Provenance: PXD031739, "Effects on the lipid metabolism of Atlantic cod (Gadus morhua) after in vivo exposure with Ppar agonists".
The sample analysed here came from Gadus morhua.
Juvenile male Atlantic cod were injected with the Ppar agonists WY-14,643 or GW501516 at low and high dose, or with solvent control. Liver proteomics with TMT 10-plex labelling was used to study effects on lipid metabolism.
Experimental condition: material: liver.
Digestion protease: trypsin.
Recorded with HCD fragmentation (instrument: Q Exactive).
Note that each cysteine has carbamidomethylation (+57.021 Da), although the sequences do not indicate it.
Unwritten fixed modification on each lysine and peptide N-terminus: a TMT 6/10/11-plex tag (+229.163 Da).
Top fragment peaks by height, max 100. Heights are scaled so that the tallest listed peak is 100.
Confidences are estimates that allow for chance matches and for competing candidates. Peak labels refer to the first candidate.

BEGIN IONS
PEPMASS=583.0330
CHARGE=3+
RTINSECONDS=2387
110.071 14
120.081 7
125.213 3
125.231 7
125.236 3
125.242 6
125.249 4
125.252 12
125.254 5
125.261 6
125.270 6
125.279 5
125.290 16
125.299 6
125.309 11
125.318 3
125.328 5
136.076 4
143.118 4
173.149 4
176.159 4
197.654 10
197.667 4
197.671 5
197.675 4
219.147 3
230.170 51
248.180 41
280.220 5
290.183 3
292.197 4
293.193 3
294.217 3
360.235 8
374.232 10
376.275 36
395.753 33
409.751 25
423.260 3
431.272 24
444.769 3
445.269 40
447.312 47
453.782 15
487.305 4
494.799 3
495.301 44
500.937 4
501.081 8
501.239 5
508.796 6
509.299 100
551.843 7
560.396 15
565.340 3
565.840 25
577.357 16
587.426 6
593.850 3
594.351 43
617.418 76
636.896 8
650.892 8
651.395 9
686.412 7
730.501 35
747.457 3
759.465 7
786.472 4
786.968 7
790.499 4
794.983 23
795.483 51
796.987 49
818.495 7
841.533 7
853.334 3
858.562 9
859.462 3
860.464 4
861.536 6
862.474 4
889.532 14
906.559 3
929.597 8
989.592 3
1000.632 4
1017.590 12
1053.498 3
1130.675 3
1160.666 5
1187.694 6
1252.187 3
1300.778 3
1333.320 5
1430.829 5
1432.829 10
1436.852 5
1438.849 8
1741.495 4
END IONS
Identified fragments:
mz,ion
376.275,y1
447.312,y2
560.396,y3
617.418,y4
730.501,y5
858.562,y6
929.597,y7
1000.632,y8
1160.666,y9
587.426,b1
294.217,b1^2
747.457,b2
374.232,b2^2
818.495,b3
409.751,b3^2
889.532,b4
445.269,b4^2
1017.590,b5
509.299,b5^2
1130.675,b6
565.840,b6^2
1187.694,b7
594.351,b7^2
1300.778,b8
650.892,b8^2
686.412,b9^2
841.533,y6-NH3
790.499,a3
861.536,a4
989.592,a5
577.357,precursor-NH3^3
230.170,intact tag
651.395,b8^2 13C
Likeliest peptide: KCAAQLGLAK
How sure: secure
Mods: only the fixed ones
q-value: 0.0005
Source protein: HIT domain-containing protein (hint1, A0A8C4Z480)
Species: Gadus morhua
Measured neutral mass: 1746.077 Da
Residues the ladder does not order: none